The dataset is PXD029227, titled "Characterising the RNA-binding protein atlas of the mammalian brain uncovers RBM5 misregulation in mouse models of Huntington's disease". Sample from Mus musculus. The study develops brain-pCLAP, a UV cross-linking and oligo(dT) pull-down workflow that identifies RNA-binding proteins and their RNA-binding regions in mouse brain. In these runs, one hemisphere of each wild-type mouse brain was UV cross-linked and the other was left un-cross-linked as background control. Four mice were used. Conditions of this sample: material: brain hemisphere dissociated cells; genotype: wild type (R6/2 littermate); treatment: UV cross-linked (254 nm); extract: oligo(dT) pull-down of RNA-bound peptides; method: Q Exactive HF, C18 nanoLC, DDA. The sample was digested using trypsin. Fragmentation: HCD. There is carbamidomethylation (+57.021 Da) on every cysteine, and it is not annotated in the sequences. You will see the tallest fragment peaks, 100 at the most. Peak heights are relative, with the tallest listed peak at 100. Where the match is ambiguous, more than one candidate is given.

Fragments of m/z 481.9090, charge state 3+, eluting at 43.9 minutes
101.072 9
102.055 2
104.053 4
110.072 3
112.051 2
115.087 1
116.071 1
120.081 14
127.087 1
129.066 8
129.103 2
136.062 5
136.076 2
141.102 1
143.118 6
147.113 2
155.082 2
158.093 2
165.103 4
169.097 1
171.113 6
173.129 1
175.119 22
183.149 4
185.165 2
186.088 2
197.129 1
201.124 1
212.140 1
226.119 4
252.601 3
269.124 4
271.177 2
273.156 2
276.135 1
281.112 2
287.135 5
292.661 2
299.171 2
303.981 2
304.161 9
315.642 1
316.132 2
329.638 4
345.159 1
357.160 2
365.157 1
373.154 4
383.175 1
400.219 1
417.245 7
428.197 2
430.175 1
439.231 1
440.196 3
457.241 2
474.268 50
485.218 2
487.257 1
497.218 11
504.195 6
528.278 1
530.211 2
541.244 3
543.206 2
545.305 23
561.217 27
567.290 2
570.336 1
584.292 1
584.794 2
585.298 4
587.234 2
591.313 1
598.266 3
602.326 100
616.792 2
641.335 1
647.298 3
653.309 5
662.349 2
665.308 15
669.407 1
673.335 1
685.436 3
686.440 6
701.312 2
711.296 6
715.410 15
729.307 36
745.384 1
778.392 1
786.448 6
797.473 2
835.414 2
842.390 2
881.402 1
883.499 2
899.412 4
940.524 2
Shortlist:
  M[Oxidation]GPAMGPALGAGIER: 60%
  MGPAM[Oxidation]GPALGAGIER: 40%
Precursor neutral mass: 1442.705 Da
Fragment annotation for the leading candidate: 101.07 = int(GA-CO), 102.06 = imm(E), 104.05 = imm(M), 127.09 = int(GP-CO), 129.07 = int(GA), 141.10 = int(PA-CO), 143.12 = int(LG-CO), 155.08 = int(GP), 158.09 = y1-NH3, 169.10 = int(PA), 171.11 = int(LG), 175.12 = y1, 186.09 = int(GAG), 226.12 = int(GPA), 273.16 = y5^2+, 287.14 = y2-NH3, 292.66 = y6-H2O^2+, 299.17 = int(LGAG), 304.16 = y2, 345.16 = a4, 357.16 = int(GPAM), 373.15 = b4, 400.22 = y3-NH3, 417.25 = y3, 440.20 = b5-CH4SO, 457.24 = y4-NH3, 474.27 = y4, 497.22 = b6-CH4SO, 504.20 = b5, 528.28 = y5-NH3, 543.21 = b6-H2O, 545.31 = y5, 561.22 = b6, 585.30 = y6-NH3, 602.33 = y6, 665.31 = b8-CH4SO, 701.31 = a8, 711.30 = b8-H2O, 715.41 = y7, 729.31 = b8, 778.39 = b9-CH4SO, 786.45 = y8, 835.41 = b10-CH4SO, 842.39 = b9, 881.40 = b10-H2O, 883.50 = y9, 899.41 = b10, 940.52 = y10